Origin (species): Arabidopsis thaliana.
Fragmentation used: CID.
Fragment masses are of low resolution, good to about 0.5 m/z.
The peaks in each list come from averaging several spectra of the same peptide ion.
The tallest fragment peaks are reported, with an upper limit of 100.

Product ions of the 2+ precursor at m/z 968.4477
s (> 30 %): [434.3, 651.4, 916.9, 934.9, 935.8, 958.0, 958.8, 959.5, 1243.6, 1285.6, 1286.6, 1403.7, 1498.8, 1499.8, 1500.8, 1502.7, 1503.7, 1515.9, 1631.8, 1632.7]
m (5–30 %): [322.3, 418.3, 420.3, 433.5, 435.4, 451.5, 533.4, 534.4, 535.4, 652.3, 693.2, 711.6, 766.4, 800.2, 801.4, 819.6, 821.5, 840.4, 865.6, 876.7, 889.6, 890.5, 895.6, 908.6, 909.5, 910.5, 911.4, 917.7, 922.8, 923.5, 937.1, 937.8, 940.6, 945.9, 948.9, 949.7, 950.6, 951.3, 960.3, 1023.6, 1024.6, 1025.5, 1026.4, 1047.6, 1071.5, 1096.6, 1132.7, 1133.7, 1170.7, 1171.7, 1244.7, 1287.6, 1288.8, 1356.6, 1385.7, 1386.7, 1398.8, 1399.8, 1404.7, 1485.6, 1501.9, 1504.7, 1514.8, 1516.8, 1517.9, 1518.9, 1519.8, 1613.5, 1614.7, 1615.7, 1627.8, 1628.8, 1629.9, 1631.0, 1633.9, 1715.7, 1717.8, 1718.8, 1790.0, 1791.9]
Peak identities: 322.3 [y2 +FR], 651.4 [y5 +AEE], 766.4 [y6 +D], 865.6 [y7 +V], 1025.5 [y8 +C(cam)], 1096.6 [y9 +A], 1243.6 [y10 +F], 1403.7 [y11 +C(cam)], 1502.7 [y12 +V], 434.3 [b1 +(itraq8)-E], 533.4 [b2 +V], 840.4 [b4 +C(cam)F], 911.4 [b5 +A], 1071.5 [b6 +C(cam)], 1170.7 [b7 +V], 1285.6 [b8 +D], 1356.6 [b9 +A], 1614.7 [b11 +EE], 1485.6 [b10 or y12-17], 435.4 [b1 iso1], 652.3 [y5 iso1], 1026.4 [y8 iso1], 1171.7 [b7 iso1], 1244.7 [y10 iso1], 1286.6 [b8 iso1], 1404.7 [y11 iso1], 1503.7 [y12 iso1], 1615.7 [b11 iso1]
Proposed sequence: (itraq8)-EVC(cam)FAC(cam)VDAEEFR
Probability correct: 0.99
Mods: an iTRAQ 8-plex tag on the N-terminus, carbamidomethylation on C3 and carbamidomethylation on C6 | Elemental formula: C76[13C]7H126N21[15N]O27S2 | Theoretical neutral mass: 1934.8809 Da | Backbone bonds with an ion: 10 of 12 | Order not shown by the fragments: F12-R13